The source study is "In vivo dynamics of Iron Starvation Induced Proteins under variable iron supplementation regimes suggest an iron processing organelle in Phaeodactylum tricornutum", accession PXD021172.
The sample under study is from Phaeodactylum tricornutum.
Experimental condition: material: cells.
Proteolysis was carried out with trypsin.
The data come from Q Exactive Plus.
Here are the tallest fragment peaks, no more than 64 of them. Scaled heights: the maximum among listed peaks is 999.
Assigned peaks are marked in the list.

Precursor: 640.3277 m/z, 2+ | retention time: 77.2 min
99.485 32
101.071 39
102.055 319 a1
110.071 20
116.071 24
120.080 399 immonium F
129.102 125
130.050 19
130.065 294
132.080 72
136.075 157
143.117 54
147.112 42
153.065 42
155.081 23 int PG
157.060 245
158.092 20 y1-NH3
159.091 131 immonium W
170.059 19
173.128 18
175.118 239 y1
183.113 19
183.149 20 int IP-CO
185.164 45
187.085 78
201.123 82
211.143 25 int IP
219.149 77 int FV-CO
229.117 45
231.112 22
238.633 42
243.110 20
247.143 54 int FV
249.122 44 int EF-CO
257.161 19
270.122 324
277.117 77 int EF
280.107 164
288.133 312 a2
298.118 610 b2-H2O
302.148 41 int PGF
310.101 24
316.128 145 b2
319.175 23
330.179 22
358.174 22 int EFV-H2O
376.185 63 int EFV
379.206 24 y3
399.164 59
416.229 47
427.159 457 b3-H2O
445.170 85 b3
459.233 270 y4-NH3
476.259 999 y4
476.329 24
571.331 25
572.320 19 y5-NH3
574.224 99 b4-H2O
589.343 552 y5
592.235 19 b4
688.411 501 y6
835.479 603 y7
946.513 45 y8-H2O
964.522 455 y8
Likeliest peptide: EWEFVIPGFR (confidence 99%)
Precursor mass error: +0.9 ppm
Matched intensity: 75%
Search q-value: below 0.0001
Protein: Uncharacterized protein (PHATRDRAFT_48315, B7G6Q2)
Species: Phaeodactylum tricornutum
Precursor neutral mass: 1278.641 Da